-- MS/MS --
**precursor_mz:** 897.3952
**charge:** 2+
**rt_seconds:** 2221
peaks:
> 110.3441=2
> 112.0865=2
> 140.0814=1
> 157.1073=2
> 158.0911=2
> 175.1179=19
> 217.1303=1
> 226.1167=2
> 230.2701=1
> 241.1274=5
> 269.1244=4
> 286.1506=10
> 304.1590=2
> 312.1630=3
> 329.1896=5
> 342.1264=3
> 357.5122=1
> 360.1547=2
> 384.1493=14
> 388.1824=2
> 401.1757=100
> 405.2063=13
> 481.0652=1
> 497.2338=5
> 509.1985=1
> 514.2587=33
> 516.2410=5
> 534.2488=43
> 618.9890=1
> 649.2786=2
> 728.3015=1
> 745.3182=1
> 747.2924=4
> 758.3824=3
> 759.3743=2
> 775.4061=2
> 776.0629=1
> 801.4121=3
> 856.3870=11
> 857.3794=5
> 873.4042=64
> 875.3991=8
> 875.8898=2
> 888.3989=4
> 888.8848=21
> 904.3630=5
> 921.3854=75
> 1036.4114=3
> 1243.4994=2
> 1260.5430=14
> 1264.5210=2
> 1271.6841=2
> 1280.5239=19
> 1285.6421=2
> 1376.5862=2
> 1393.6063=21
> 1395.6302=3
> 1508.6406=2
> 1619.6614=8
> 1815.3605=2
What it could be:
#1 REDIPFDGTNDETER (confidence 99%)
PTMs: none; Calculated mass: 1792.7864 Da; Error: -5.9 ppm; Share of listed intensity explained: 85%; Backbone bonds with an ion: 11 of 14; Order not shown by the fragments: R1-E2, P5-F6, G8-T9
Labelled peaks: 112.0865 Imm-R-NH3, 157.1073 y1-H2O, 158.0911 y1-NH3, 175.1179 y1, 269.1244 b2-NH3, 286.1506 b2, 304.1590 y2, 360.1547 PFD internal, 384.1493 b3-NH3, 388.1824 y3-NH3, 401.1757 b3, 405.2063 y3, 497.2338 b4-NH3, 514.2587 b4, 516.2410 b9²⁺, 534.2488 y4, 649.2786 y5, 758.3824 b6, 873.4042 b7, 888.8848 precursor-NH3²⁺, 904.3630 y8-NH3, 921.3854 y8, 1036.4114 y9, 1260.5430 b11, 1280.5239 y11, 1376.5862 y12-NH3, 1393.6063 y12, 1508.6406 y13, 1619.6614 b14

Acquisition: This sample is of Homo sapiens origin. The method of fragmentation was HCD.